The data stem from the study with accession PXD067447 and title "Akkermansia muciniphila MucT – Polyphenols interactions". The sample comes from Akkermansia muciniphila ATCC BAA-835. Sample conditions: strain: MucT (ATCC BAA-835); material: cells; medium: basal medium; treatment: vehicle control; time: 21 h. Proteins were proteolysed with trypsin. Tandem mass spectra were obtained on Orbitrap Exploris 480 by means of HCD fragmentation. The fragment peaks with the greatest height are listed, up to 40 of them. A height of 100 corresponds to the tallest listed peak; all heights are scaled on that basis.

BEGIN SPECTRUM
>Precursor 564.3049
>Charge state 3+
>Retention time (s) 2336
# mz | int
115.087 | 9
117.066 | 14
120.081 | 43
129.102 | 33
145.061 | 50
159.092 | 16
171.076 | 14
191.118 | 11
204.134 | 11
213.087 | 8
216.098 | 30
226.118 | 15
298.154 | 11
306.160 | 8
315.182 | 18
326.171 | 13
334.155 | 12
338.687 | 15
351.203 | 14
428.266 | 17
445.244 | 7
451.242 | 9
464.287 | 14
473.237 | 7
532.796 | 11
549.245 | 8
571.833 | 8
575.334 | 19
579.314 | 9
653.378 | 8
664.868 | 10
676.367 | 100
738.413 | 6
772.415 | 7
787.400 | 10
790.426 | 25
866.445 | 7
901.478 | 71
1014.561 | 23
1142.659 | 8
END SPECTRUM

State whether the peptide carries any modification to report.
No, none to report.

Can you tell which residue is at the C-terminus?
Lysine (K)

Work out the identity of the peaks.
676.367 is y6; 901.478 is y8; 145.061 is b2; 120.081 is imm(F); 129.102 is y1-H2O; 216.098 is b3; 790.426 is b7; 1014.561 is y9; 575.334 is internal FWKL; 315.182 is internal WK; 428.266 is internal WKL; 159.092 is imm(W); 226.118 is internal PQ; 338.687 is y6^2; 351.203 is y3; 117.066 is a2; 464.287 is y4; 326.171 is internal PDL; 334.155 is internal FW; 204.134 is y2; 664.868 is y11^2; 787.400 is y7-NH3; 451.242 is y8^2; 579.314 is y5; 306.160 is internal FW-CO; 213.087 is internal PD; 1142.659 is y10; 549.245 is b5; 571.833 is y10^2; 772.415 is b7-H2O; 473.237 is internal PDLF; 738.413 is y12^2

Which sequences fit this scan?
{"SGAFWKLPQPDLFGK": 0.99}

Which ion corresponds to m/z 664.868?
The peak at m/z 664.868 is y11^2: the last 11 residues (WKLPQPDLFGK), charge 2+.